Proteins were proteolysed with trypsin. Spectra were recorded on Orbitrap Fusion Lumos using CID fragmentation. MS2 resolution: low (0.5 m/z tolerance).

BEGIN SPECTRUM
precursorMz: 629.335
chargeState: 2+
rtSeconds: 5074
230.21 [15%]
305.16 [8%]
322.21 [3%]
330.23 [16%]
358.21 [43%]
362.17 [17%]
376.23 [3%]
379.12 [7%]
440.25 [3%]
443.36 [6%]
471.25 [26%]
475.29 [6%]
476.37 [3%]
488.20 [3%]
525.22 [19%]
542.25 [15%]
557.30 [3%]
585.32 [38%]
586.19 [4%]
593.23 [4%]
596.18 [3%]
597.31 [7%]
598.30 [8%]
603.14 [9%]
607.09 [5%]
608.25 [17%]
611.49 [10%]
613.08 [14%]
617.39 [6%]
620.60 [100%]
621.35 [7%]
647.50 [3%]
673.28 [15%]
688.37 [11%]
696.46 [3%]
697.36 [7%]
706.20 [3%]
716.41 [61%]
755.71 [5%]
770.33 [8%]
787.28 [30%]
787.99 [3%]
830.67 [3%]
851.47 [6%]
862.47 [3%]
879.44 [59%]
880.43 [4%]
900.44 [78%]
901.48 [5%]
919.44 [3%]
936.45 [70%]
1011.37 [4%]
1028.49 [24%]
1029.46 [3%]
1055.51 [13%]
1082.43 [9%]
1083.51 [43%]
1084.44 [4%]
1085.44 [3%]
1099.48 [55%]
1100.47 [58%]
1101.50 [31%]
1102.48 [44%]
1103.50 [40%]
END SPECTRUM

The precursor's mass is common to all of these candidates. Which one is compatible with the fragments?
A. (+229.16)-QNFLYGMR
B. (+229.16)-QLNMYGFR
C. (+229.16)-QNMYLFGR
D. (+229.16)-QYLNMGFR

Answer: B

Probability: 99%
Marked peaks: y2-NH3 305.16 | y2 322.21 | a1 330.23 | b1 358.21 | y3-NH3 362.17 | y3 379.12 | a2 443.36 | b2 471.25 | y4-NH3 525.22 | y4 542.25 | a3 557.30 | b3 585.32 | b3 isotope 586.19 | parent-H2O^2 620.60 | y5 673.28 | a4 688.37 | b4 716.41 | y6-NH3 770.33 | y6 787.28 | a5 851.47 | b5-NH3 862.47 | b5 879.44 | b5 isotope 880.43 | y7 900.44 | y7 isotope 901.48 | b6-NH3 919.44 | b6 936.45 | a7 1055.51 | b7 1083.51 | b7 isotope 1084.44